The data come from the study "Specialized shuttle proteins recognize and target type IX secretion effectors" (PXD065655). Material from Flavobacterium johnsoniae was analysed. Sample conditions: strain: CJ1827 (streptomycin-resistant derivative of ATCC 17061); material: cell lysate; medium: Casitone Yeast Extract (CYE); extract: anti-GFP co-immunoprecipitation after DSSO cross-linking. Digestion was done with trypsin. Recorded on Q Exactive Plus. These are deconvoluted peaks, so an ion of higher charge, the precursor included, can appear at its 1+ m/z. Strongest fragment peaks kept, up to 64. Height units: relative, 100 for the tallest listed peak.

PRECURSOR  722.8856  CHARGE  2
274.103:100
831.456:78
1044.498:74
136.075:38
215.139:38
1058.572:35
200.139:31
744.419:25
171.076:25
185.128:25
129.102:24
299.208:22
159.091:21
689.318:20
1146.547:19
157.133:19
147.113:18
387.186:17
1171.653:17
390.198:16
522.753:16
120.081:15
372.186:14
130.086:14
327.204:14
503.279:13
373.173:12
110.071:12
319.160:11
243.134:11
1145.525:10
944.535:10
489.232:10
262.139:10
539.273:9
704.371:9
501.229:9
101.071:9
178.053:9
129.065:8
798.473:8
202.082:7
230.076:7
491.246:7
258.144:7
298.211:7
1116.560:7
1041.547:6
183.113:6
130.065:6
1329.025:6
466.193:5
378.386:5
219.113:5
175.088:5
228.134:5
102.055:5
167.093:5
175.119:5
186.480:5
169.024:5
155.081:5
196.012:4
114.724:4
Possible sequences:
* TD[Carbamidomethyl]LNLSGALIQDK (tentative)
* [Carbamidomethyl]-TDLNLSGALIQDK (doubtful)
Precursor neutral mass: 1443.757 Da
Peak identities, assuming the first: y(1) (147.113), y(2) (262.139), y(3) (390.198), y(4) (503.279), y(7) (744.419), y(8) (831.456), y(9) (944.535), y(10) (1058.572), y(11) (1171.653), b(2) (274.103), b(3) (387.186), b(4) (501.229), y(1)-H2O (129.102), y(1)-NH3 (130.086), y(3)-H2O (372.186), y(3)-NH3 (373.173), y(10)-NH3 (1041.547), internal LSG (258.144), internal ALI (298.211), imm Q (101.071)